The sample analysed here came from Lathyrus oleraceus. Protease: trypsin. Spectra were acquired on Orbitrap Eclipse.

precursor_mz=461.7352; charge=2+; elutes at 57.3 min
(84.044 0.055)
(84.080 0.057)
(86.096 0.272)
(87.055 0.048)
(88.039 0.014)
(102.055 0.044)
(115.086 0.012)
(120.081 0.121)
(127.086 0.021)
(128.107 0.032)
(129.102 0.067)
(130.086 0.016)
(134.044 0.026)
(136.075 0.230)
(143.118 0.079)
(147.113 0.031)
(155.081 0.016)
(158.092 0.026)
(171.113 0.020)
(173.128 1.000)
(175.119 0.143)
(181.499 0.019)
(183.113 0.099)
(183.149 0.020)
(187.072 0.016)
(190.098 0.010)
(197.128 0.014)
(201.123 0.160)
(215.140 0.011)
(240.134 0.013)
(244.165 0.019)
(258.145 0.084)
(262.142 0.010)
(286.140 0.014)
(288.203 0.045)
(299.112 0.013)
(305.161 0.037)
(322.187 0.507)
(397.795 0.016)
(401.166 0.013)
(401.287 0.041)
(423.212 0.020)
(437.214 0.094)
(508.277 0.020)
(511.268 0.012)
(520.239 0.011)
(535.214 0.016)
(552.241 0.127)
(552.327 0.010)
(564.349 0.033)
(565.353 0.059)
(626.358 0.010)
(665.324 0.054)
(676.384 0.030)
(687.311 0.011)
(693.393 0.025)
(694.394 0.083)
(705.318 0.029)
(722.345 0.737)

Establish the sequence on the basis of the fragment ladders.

The 2+ precursor ion, m/z 461.7352, has neutral mass 921.456 Da.

y series, read from the C-terminus, starting from water plus a proton (19.018):
y1 175.119: +156.101 = R
y2 322.187: +147.068 = F
y3 437.214: +115.027 = D
y4 552.241: +115.027 = D
y5 665.324: +113.083 = L/I
y6 722.345: +57.021 = G
Taking the last y ion from MH+ leaves 200.12 = possibly L/I + S, or T + V (order not shown)

In the b series, reading runs from the N-terminus and begins at a proton (1.007):
b2 201.123: +200.116 = possibly L/I + S, or T + V (order not shown)
b3 258.145: +57.022 = G

These singly charged ions give only part of the sequence: [200.116]GLDDFR. L = Leu or Ile.

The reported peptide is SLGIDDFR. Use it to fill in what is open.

Gap 200.116 -> SL (200.116)
Its calculated mass is 921.456 Da, and the precursor gives 921.456.

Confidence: secure, 99%
What each peak is:
* 86.096 = imm L/I
* 88.039 = imm D
* 120.081 = imm F
* 143.118 = internal-LG-CO
* 158.092 = y1-NH3
* 171.113 = internal-LG
* 173.128 = a2
* 175.119 = y1
* 183.113 = b2-H2O
* 201.123 = b2
* 240.134 = b3-H2O
* 258.145 = b3
* 286.140 = internal-GID
* 305.161 = y2-NH3
* 322.187 = y2
* 401.166 = internal-GIDD
* 437.214 = y3
* 535.214 = y4-NH3
* 552.241 = y4
* 665.324 = y5
* 705.318 = y6-NH3
* 722.345 = y6